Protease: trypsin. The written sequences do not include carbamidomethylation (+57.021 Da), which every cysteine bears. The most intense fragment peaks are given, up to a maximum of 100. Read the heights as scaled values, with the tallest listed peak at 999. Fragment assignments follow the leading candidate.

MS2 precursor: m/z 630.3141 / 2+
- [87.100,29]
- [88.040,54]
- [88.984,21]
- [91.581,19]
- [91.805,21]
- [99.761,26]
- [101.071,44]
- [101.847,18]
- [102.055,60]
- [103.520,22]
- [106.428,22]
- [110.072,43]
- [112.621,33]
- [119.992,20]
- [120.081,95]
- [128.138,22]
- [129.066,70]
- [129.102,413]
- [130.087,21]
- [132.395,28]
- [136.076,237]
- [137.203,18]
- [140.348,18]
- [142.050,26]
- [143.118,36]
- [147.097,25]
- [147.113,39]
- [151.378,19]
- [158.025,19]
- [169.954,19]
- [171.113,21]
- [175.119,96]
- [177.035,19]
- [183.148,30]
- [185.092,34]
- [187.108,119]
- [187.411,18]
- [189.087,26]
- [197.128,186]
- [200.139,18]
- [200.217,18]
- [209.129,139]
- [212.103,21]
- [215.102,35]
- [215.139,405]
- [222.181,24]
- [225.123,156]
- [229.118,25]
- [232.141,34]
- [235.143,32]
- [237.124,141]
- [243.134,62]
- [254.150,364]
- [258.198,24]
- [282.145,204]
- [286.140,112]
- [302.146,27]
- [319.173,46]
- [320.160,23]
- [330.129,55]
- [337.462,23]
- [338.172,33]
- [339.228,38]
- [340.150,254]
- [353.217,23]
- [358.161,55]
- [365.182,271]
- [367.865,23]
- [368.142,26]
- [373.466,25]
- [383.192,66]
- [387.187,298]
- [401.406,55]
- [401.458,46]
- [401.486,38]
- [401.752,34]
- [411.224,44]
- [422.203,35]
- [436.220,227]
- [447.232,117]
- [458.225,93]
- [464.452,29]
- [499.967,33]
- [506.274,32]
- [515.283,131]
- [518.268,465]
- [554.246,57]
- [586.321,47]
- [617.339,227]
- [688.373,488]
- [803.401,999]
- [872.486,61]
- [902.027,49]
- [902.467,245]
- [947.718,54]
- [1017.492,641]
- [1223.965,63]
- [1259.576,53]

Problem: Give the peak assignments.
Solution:
- y1+, 175.119
- y2+, 232.141
- y3+, 319.173
- y4+, 447.232
- y5+, 518.268
- y6+, 617.339
- y7+, 688.373
- y8+, 803.401
- y9+, 902.467
- y10+, 1017.492
- b2+, 243.134
- b3+, 358.161
- y3-NH3+, 302.146
- b2-H2O+, 225.123
- b3-H2O+, 340.150
- b5-H2O+, 554.246
- a1+, 102.055
- a2+, 215.139
- AV-CO internal, 143.118
- AV internal, 171.113
- DV-CO internal, 187.108
- DV internal, 215.102
- ID internal, 229.118
- VDA internal, 286.140
- DVD internal, 330.129
- Imm-D, 88.040
- Imm-Q, 101.071

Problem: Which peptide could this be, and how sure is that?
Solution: EIDVDAVAQSGR (near certain)

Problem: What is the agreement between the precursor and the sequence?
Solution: Taking 630.3149 as the calculated m/z, the error equals -1.3 ppm.

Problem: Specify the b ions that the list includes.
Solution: b2 and b3.